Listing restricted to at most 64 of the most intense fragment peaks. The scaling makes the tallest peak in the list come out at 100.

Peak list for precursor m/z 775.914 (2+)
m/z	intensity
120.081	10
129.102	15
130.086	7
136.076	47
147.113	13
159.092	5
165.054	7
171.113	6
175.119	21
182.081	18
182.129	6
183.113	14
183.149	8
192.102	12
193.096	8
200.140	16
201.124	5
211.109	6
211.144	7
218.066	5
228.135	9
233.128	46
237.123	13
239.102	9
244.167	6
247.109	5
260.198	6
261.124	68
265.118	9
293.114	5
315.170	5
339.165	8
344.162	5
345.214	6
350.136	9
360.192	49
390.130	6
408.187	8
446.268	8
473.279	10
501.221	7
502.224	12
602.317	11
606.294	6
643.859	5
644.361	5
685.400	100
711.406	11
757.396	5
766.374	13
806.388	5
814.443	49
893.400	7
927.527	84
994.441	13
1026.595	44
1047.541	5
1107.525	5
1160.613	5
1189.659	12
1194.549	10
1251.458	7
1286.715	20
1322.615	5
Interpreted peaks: 175.119 (y1), 685.400 (y7), 814.443 (y8), 927.527 (y9), 1026.595 (y10), 1189.659 (y11), 1286.715 (y12), 643.859 (y12++), 265.118 (b2), 247.109 (b2-H2O), 344.162 (b3-H2O), 606.294 (b5-H2O), 237.123 (a2), 171.113 (GL internal), 233.128 (PY-CO internal), 261.124 (PY internal), 360.192 (PYV internal), 473.279 (PYVI internal), 602.317 (PYVIE internal), 136.076 (imm. Y), 644.361 (y12++ M+1)
Best hit: YTPYVIEPAAGLTR (99%)
Mods: none | Chemical formula: C72H111N17O21 | Calculated monoisotopic mass: 1549.8140 Da | Intensity explained: 63% | Bond coverage: 7 of 13

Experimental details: Proteolytic enzyme: trypsin. Instrument: Q Exactive HF (fragmentation by HCD).